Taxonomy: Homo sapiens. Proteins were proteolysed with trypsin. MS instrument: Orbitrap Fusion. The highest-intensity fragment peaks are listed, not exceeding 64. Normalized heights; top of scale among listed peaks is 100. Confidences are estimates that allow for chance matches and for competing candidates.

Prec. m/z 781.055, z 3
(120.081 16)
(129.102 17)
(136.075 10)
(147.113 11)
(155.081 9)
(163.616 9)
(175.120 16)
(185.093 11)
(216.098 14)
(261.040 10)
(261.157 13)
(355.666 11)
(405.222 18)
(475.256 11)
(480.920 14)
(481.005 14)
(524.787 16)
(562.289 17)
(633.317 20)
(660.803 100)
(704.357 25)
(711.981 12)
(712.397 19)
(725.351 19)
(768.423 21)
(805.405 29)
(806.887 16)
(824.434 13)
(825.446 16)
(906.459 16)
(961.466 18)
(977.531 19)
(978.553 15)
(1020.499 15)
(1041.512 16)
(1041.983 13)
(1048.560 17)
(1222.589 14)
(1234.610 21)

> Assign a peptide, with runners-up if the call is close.
LPISVDSPPAAADSNTTAASNVDK (0.99)

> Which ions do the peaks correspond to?
y1 +K at 147.113 | y4 +NVD at 475.256 | y5 +S at 562.289 | y6 +A at 633.317 | y7 +A at 704.357 | y8 +T at 805.405 | y9 +T at 906.459 | y10 +N at 1020.499 | b7 at 712.397 | b10 +PPA at 977.531 | b11 +A at 1048.560 | b13 +AD at 1234.610 | y1-H2O at 129.102 | y17-NH3^2 at 806.887